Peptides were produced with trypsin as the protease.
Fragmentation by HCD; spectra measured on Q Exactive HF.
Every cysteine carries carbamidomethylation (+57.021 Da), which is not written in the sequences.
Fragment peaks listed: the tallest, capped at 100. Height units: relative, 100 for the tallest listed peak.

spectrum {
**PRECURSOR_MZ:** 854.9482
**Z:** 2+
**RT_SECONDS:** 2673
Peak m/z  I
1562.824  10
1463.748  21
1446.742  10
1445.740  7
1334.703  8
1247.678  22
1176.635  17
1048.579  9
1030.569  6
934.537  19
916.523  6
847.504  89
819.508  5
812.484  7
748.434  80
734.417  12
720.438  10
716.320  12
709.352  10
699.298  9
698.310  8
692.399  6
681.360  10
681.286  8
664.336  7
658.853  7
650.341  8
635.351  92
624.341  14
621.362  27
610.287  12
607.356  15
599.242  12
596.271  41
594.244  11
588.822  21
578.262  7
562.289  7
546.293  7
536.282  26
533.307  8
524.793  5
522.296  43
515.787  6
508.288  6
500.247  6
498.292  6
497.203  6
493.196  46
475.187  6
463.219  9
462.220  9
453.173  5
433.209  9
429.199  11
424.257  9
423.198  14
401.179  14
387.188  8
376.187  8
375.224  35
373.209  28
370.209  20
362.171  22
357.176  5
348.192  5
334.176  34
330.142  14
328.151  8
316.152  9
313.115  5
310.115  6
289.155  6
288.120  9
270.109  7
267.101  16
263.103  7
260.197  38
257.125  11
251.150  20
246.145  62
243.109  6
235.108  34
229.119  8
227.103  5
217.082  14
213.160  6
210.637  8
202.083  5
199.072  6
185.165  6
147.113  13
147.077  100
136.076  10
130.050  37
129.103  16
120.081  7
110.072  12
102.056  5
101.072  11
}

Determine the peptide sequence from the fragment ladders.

Precursor m/z 854.9482 at 2+ works out to 1707.882 Da neutral mass.

y ladder as read from the C-terminus, with water plus a proton (19.018) as the base:
y1 147.077: +128.059 = Q
y2 246.145: +99.068 = V
y4 462.220: +216.075 = perhaps D + T, or E + S (order unknown)
The gap from the last y ion to the whole peptide (MH+) is 1246.67, which corresponds to an unassigned stretch

b ladder (N-terminus first), start = proton (1.007):
b2 251.150: +250.143 = perhaps H + L/I (order unknown)
b4 423.198: +172.048 = perhaps D + G (order unknown)
b5 536.282: +113.084 = L/I
b6 635.351: +99.069 = V
b7 748.434: +113.083 = L/I
b8 847.504: +99.070 = V
b9 934.537: +87.033 = S
b10 1048.579: +114.042 = N
b11 1176.635: +128.056 = Q
b12 1247.678: +71.043 = A
b13 1334.703: +87.025 = S
b14 1463.748: +129.045 = E
b15 1562.824: +99.076 = V
The whole peptide (MH+ - H2O) lies 128.05 above the last b ion, matching Q

These steps get as far as [gap 250.143][gap 172.048]LVLVSNQASEVQ, leaving the gaps open. Read L as L or I.

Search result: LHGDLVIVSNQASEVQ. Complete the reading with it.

Gap 250.143 -> LH (250.143)
Gap 172.048 -> GD (172.048)
Total: 1707.879 Da calculated, 1707.882 Da from the precursor.

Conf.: confident, 99%
Interpreted peaks: Imm-Q (101.072) | Imm-E (102.056) | Imm-H (110.072) | y1-NH3 (130.050) | y1 (147.077) | internal LV-CO (185.165) | internal SE-H2O (199.072) | internal SN (202.083) | internal LV (213.160) | internal SE (217.082) | y2-NH3 (229.119) | internal NQ (243.109) | y2 (246.145) | b2 (251.150) | internal ASE-H2O (270.109) | internal ASE (288.120) | internal HGD (310.115) | internal SEV (316.152) | internal SNQ (330.142) | y3-H2O (357.176) | internal ASEV (387.188) | internal SNQA (401.179) | b4 (423.198) | b8++ (424.257) | y4 (462.220) | a5 (508.288) | b10-H2O++ (515.787) | b10++ (524.793) | b5 (536.282) | b11++ (588.822) | a6 (607.356) | b12++ (624.341) | b6 (635.351) | b13-H2O++ (658.853) | a7 (720.438) | b7 (748.434) | a8 (819.508) | b8 (847.504) | b9-H2O (916.523) | b9 (934.537) | b10-H2O (1030.569) | b10 (1048.579) | b11 (1176.635) | b12 (1247.678) | b13 (1334.703) | b14-H2O (1445.740) | b14-H2O 13C (1446.742) | b14 (1463.748) | b15 (1562.824)